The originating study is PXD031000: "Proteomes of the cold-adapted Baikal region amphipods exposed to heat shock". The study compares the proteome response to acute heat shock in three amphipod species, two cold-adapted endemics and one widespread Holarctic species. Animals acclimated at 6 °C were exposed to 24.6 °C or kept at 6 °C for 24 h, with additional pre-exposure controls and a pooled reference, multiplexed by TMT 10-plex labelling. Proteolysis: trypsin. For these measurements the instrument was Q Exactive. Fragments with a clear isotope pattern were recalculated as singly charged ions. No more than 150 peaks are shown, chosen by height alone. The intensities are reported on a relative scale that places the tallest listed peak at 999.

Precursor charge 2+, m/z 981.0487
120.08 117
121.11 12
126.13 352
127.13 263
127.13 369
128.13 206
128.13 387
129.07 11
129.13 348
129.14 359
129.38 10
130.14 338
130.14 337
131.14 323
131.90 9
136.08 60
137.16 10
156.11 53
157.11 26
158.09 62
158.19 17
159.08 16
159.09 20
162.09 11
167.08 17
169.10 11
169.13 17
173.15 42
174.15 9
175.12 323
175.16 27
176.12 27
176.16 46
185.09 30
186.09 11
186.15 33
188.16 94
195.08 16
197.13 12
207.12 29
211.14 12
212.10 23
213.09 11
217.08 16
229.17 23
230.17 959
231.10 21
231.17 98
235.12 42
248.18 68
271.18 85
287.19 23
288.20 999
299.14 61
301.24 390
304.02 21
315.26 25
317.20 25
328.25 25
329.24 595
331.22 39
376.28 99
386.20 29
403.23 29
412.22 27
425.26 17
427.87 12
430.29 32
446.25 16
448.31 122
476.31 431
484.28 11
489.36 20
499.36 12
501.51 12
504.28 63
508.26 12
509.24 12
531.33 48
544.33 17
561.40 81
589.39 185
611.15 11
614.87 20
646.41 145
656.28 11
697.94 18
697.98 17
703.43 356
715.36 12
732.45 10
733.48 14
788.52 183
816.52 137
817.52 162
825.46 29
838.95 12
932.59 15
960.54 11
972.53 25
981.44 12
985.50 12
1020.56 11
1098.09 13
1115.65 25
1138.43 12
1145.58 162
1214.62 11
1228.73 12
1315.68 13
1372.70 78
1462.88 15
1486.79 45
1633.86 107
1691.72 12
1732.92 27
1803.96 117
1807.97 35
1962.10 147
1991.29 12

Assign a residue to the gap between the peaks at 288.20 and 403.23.
They sit 115.03 apart, and that matches aspartate (D) (residue mass 115.03).

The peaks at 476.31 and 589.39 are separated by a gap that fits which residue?
Taking the difference yields 113.08, in agreement with leucine or isoleucine (L/I), residue mass 113.08.

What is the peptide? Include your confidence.
[TMT6plex]-VFLGGLPSNLTETDLR (0.99)

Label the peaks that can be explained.
175.12	y1
288.20	y2
403.23	y3
504.28	y4
1145.58	y10
1315.68	y12
1372.70	y13
329.24	b1
476.31	b2
589.39	b3
646.41	b4
703.43	b5
816.52	b6
157.11	y1-H2O
158.09	y1-NH3
271.18	y2-NH3
386.20	y3-NH3
301.24	a1
448.31	a2
561.40	a3
788.52	a6
972.53	prec-NH3(2+)
167.08	internal-PS-H2O
185.09	internal-PS
211.14	internal-LP
213.09	internal-TE-H2O
217.08	internal-TD
231.10	internal-TE
299.14	internal-PSN
412.22	internal-LPSN
120.08	Imm-F
230.17	intact tag
126.13	reporter
127.13	reporter
127.13	reporter
128.13	reporter
128.13	reporter
129.13	reporter
129.14	reporter
130.14	reporter
130.14	reporter
131.14	reporter
176.12	y1 M+1
231.17	intact tag M+1

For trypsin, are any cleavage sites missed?
Missed sites: 0.

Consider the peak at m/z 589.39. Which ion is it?
What appears at m/z 589.39 is b3, namely the first 3 residues (VFL), charge 1+.